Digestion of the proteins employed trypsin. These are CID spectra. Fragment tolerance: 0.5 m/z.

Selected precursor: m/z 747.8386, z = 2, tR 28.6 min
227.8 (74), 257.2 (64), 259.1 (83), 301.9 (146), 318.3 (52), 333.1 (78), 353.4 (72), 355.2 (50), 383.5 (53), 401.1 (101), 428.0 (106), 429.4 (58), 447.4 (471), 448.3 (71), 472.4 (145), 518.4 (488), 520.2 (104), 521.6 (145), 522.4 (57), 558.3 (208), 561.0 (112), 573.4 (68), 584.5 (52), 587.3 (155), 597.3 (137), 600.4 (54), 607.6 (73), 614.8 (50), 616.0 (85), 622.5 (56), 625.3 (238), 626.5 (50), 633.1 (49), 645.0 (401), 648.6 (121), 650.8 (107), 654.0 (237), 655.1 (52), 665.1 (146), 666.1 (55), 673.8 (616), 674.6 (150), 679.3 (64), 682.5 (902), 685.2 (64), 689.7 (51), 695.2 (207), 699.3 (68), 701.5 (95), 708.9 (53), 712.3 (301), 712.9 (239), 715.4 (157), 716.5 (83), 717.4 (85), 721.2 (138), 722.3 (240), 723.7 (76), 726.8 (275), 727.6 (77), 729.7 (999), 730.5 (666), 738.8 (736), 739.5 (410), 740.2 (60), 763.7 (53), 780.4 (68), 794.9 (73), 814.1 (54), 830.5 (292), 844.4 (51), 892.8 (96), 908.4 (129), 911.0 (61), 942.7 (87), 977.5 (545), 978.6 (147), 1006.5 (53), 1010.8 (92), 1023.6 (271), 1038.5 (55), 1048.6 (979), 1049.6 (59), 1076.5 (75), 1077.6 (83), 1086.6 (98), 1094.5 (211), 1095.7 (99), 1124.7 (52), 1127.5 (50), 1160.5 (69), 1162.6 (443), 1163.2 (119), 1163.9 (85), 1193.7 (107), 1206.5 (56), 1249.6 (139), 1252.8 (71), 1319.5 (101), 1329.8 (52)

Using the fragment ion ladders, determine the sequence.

A precursor at m/z 747.8386 with charge 2+ means a neutral mass of 1493.663 Da.

y fragments, read from the C-terminus, starting with one water and one proton (19.018):
y(n) 447.4: +428.4 = residues not identified by this step
y(n) 518.4: +71.0 = A
y(n) 780.4: +262.0 = a gap, perhaps D + F, or D + M(+15.99), or M + M, or V + Y
y(n) 908.4: +128.0 = K/Q
y(n) 1023.6: +115.2 = D
y(n) 1094.5: +70.9 = A
y(n) 1193.7: +99.2 = V
The whole peptide (MH+) lies 301.0 above the last y ion, matching a gap, perhaps D + W

Here is the b series, read from the N-terminus and starting from a proton (1.007):
b(n) 401.1: +400.1 = residues not identified by this step
b(n) 472.4: +71.3 = A
b(n) 587.3: +114.9 = D
b(n) 715.4: +128.1 = K/Q
b(n) 830.5: +115.1 = D
b(n) 977.5: +147.0 = F
b(n) 1048.6: +71.1 = A
b(n) 1162.6: +114.0 = N
b(n) 1249.6: +87.0 = S
What is left from the last b ion to MH+ less water: 227.1 = a gap, perhaps A + R, or K/Q + V, or L/I + N

What the steps support is [gap 301.0]VAD(K/Q)DFANS[gap 227.1]; they leave the rest open.

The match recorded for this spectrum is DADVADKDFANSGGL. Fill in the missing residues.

DAD weighs 301.091, for the gap of 301.0.
GGL weighs 227.127, for the gap of 227.1.
The peptide's calculated mass is 1493.663 Da.

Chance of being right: 0.99
Peaks accounted for: [(447.4, "y5"), (518.4, "y6"), (780.4, "y8"), (908.4, "y9"), (1023.6, "y10"), (1094.5, "y11"), (1193.7, "y12"), (597.3, "y12^2+"), (401.1, "b4"), (472.4, "b5"), (587.3, "b6"), (715.4, "b7"), (830.5, "b8"), (977.5, "b9"), (1048.6, "b10"), (1162.6, "b11"), (1249.6, "b12"), (625.3, "b12^2+"), (654.0, "b13^2+"), (682.5, "b14^2+"), (1006.5, "y10-NH3"), (1076.5, "y11-H2O"), (1077.6, "y11-NH3"), (738.8, "precursor-H2O^2+"), (448.3, "y5 iso1"), (716.5, "b7 iso1"), (978.6, "b9 iso1"), (1049.6, "b10 iso1"), (1095.7, "y11 iso1")]